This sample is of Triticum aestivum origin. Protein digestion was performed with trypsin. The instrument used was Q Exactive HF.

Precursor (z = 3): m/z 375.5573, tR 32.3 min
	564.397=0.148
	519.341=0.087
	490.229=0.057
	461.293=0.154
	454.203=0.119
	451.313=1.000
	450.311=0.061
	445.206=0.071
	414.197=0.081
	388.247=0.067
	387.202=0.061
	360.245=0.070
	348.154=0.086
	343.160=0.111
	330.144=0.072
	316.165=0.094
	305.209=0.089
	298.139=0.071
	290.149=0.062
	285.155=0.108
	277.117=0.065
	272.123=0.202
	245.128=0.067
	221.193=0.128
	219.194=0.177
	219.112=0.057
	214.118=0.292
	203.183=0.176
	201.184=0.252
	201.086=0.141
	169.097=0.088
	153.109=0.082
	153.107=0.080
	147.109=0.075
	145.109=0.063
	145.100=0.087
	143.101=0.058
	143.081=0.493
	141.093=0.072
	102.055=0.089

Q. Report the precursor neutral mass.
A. In daltons, 1123.650, from (m/z − 1.00728) × 3.

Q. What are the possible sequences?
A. AAAAEFLK(itraq8) [99%]

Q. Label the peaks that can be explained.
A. 451.313 is y1, 564.397 is y2, 143.081 is b2, 214.118 is b3, 285.155 is b4, 414.197 is b5, 272.123 is int. AAE, 330.144 is int. AEF-H2O, 343.160 is int. AAAE, 348.154 is int. AEF, 102.055 is imm(E), 305.209 is whole tag